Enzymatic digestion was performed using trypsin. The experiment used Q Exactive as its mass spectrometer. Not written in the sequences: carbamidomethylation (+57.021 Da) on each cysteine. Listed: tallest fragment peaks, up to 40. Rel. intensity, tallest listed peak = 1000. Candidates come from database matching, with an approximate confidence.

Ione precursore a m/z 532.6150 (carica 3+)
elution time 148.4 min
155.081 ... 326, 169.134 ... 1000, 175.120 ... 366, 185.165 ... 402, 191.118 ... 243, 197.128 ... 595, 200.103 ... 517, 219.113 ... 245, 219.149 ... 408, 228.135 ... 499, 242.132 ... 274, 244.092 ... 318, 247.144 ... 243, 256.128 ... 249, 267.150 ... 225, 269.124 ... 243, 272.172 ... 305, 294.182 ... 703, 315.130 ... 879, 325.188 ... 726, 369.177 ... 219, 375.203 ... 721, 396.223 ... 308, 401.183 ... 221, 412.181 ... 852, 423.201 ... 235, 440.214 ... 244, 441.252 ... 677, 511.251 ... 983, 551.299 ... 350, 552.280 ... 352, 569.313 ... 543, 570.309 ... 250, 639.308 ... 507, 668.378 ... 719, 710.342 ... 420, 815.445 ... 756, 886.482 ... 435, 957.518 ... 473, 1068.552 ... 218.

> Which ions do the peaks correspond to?
294.182 y2 +FK, 441.252 y3 +F, 569.313 y4 +Q, 668.378 y5 +V, 815.445 y6 +F, 886.482 y7 +A, 957.518 y8 +A, 200.103 b3 +AGA, 315.130 b4 +D, 412.181 b5 +P, 511.251 b6 +V, 639.308 b7 +Q, 710.342 b8 +A, 551.299 y4-H2O, 552.280 y4-NH3, 1068.552 y9-NH3, 169.134 int PV-CO, 191.118 int AF-CO, 197.128 int PV, 219.113 int AF, 219.149 int FV-CO, 228.135 int VQ, 244.092 int GAD, 247.144 int FV, 325.188 int PVQ, 375.203 int FVQ, 396.223 int PVQA, 423.201 int QFF, 440.214 int DPVQ

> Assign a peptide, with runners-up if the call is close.
AGADPVQAAFVQFFK, near certain

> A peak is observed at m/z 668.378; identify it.
m/z 668.378, ion y5, the last 5 residues (VQFFK), charge 1+.